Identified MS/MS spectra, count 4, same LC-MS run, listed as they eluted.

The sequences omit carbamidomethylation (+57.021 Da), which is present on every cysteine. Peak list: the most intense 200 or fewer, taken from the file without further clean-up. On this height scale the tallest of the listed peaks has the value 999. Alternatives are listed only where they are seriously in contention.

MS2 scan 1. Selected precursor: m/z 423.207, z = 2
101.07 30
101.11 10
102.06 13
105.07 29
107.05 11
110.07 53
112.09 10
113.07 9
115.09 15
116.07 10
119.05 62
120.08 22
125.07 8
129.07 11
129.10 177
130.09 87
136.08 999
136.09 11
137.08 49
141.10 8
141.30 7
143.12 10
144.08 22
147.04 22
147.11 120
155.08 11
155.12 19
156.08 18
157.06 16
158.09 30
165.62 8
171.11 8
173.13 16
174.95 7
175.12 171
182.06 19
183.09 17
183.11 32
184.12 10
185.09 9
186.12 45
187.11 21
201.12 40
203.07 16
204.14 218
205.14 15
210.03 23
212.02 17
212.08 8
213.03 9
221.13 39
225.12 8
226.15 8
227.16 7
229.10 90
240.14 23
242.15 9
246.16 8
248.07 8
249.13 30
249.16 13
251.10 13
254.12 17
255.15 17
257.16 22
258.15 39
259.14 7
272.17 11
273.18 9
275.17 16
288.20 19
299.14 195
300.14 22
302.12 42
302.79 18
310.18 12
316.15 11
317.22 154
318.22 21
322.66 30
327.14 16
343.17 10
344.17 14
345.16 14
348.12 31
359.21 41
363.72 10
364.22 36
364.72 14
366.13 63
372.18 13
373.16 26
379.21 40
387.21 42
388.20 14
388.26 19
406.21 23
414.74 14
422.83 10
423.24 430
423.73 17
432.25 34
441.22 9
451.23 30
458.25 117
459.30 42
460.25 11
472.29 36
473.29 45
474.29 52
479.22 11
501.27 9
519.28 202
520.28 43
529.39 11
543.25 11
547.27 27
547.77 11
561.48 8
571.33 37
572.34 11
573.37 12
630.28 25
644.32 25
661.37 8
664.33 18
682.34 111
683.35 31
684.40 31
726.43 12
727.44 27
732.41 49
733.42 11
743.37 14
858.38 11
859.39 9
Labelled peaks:
* 147.11 = y1
* 204.14 = y2
* 317.22 = y3
* 432.25 = y4
* 519.28 = y5
* 682.34 = y6
* 327.14 = b2
* 129.10 = y1-18
* 130.09 = y1-17
* 186.12 = y2-18
* 187.11 = y2-17
* 501.27 = y5-18
* 664.33 = y6-18
* 299.14 = a2
* 143.12 = int(IG-28)
* 171.11 = int(IG)
* 203.07 = int(SD)
* 251.10 = int(YS)
* 316.15 = int(SDI)
* 348.12 = int(YSD-18)
* 366.13 = int(YSD)
* 479.22 = int(YSDI)
* 101.11 = immonium K
* 136.08 = immonium Y
* 137.08 = immonium Y+i
* 205.14 = y2+i
* 300.14 = a2+i
* 318.22 = y3+i
* 520.28 = y5+i
Peptide: YYSDIGK
Probability: 99%
Molecular formula: C39H56N8O13
Intensity explained: 49%

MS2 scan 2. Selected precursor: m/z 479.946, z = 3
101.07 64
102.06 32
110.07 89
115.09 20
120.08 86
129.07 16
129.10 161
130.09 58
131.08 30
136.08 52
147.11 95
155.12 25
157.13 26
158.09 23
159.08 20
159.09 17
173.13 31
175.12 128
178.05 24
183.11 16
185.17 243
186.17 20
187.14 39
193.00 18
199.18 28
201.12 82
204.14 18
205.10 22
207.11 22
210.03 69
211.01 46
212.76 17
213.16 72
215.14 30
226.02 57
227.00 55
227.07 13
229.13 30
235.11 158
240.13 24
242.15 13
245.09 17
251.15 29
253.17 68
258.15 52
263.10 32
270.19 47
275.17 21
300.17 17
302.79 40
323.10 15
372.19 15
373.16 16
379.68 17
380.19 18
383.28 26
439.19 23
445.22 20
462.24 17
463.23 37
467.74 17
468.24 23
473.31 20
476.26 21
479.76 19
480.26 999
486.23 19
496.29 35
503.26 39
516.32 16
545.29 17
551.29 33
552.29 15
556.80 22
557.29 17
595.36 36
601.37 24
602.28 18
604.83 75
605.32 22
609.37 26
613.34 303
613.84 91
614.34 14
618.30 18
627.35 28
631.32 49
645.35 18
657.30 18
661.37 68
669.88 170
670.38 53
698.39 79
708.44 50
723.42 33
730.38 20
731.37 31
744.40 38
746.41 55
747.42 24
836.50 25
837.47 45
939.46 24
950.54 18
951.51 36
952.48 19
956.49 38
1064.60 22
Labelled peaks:
* 147.11 = y1
* 275.17 = y2
* 503.26 = y4
* 631.32 = y5
* 730.38 = y6
* 956.49 = y8
* 556.80 = y9(2+)
* 613.34 = y10(2+)
* 669.88 = y11(2+)
* 213.16 = b2
* 708.44 = b6
* 129.10 = y1-18
* 130.09 = y1-17
* 258.15 = y2-17
* 372.19 = y3-17
* 486.23 = y4-17
* 939.46 = y8-17
* 604.83 = y10-17(2+)
* 661.37 = y11-17(2+)
* 185.17 = a2
* 383.28 = int(LIR)
* 496.29 = int(IRPE)
* 101.07 = immonium Q
* 102.06 = immonium E
* 186.17 = a2+i
* 613.84 = y10(2+)+i
* 614.34 = y10(2+)+2i
* 670.38 = y11(2+)+i
Peptide: VLIRPEVQNNQK
Probability: 99%
Molecular formula: C62H108N20O19
Intensity explained: 35%

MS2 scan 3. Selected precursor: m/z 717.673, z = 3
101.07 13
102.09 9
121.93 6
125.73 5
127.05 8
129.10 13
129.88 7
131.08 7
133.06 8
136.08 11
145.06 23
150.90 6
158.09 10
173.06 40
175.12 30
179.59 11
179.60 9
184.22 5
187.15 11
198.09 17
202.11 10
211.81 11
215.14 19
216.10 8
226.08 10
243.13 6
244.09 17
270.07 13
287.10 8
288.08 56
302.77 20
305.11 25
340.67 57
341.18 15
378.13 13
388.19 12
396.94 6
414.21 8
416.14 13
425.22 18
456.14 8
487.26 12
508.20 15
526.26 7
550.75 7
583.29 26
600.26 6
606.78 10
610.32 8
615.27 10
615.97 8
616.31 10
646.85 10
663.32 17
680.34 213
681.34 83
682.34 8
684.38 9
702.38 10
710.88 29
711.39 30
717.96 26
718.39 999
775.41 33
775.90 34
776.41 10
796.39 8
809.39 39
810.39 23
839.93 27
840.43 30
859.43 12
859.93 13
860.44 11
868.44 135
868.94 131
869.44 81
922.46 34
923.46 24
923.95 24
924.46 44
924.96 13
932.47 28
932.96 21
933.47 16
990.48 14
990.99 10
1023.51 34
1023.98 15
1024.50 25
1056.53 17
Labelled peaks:
* 175.12 = y1
* 425.22 = y3
* 526.26 = y4
* 583.29 = y5
* 680.34 = y6
* 340.67 = y6(2+)
* 809.39 = y7
* 922.46 = y8
* 1023.51 = y9
* 646.85 = y11(2+)
* 710.88 = y12(2+)
* 775.41 = y13(2+)
* 839.93 = y14(2+)
* 868.44 = y15(2+)
* 932.47 = y16(2+)
* 173.06 = b2
* 288.08 = b3
* 416.14 = b4
* 508.20 = b9(2+)
* 615.27 = b11(2+)
* 158.09 = y1-17
* 663.32 = y6-17
* 859.43 = y15-18(2+)
* 270.07 = b3-18
* 456.14 = b5-17
* 145.06 = a2
* 187.15 = int(IT-28)
* 215.14 = int(IT)
* 216.10 = int(DQ-28)
* 243.13 = int(IE)
* 244.09 = int(DQ)
* 414.21 = int(EQR)
* 101.07 = immonium Q
* 136.08 = immonium Y
* 341.18 = y6(2+)+i
* 681.34 = y6+i
* 682.34 = y6+2i
* 711.39 = y12(2+)+i
* 775.90 = y13(2+)+i
* 776.41 = y13(2+)+2i
* 810.39 = y7+i
* 840.43 = y14(2+)+i
* 859.93 = y15-18(2+)+i
* 860.44 = y15-18(2+)+2i
* 868.94 = y15(2+)+i
* 869.44 = y15(2+)+2i
* 923.46 = y8+i
* 932.96 = y16(2+)+i
Peptide: DGDQGEEQRITIEPGTSYR
Probability: 99%
Molecular formula: C88H139N27O36
Intensity explained: 50%

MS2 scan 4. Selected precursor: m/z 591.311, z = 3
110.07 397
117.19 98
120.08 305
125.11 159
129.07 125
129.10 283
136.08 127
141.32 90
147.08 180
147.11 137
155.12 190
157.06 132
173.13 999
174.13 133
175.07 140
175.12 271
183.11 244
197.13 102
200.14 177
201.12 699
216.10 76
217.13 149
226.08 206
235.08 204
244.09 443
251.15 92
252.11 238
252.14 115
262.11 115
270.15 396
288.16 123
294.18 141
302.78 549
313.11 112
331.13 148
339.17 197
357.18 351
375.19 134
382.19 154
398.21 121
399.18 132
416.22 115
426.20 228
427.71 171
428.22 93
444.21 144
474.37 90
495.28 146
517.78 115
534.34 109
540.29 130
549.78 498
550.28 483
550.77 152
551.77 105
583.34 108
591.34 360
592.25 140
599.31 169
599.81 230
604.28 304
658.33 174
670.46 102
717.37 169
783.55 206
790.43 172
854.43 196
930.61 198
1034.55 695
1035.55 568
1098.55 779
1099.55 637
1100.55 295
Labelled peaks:
* 147.11 = y1
* 294.18 = y2
* 604.28 = y4
* 717.37 = y5
* 854.43 = y6
* 427.71 = y6(2+)
* 1098.55 = y8
* 549.78 = y8(2+)
* 599.31 = y9(2+)
* 201.12 = b2
* 288.16 = b3
* 375.19 = b4
* 129.10 = y1-18
* 540.29 = y4-64
* 790.43 = y6-64
* 1034.55 = y8-64
* 517.78 = y8-64(2+)
* 183.11 = b2-18
* 270.15 = b3-18
* 357.18 = b4-18
* 444.21 = b5-18
* 173.13 = a2
* 147.08 = int(SS-28)
* 157.06 = int(SS-18)
* 175.07 = int(SS)
* 197.13 = int(VP)
* 244.09 = int(SSS-18)
* 251.15 = int(HL)
* 262.11 = int(SSS)
* 382.19 = int(PFH)
* 658.33 = int(PFHLY)
* 110.07 = immonium H
* 120.08 = immonium F
* 136.08 = immonium Y
* 174.13 = a2+i
* 428.22 = y6(2+)+i
* 550.28 = y8(2+)+i
* 599.81 = y9(2+)+i
* 1035.55 = y8-64+i
* 1099.55 = y8+i
* 1100.55 = y8+2i
Peptide: LSSSSIVPFHLYM[Oxidation]FK
Probability: 99%
Molecular formula: C84H126N18O22S
Intensity explained: 69%

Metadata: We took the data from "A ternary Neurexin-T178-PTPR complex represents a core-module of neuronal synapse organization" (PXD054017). Species in the dataset: Mus musculus and Rattus norvegicus. Brain or neuron membrane fractions solubilized in CL-91, affinity-purified, run briefly on SDS-PAGE, lanes cut in two sections, in-gel trypsin digest; nanoLC C18, acetic acid/acetonitrile gradient, Orbitrap Elite (CID top10) or Q Exactive HF-X (HCD top25), positive mode. The digesting enzyme was trypsin. For these spectra the fragmentation method was HCD.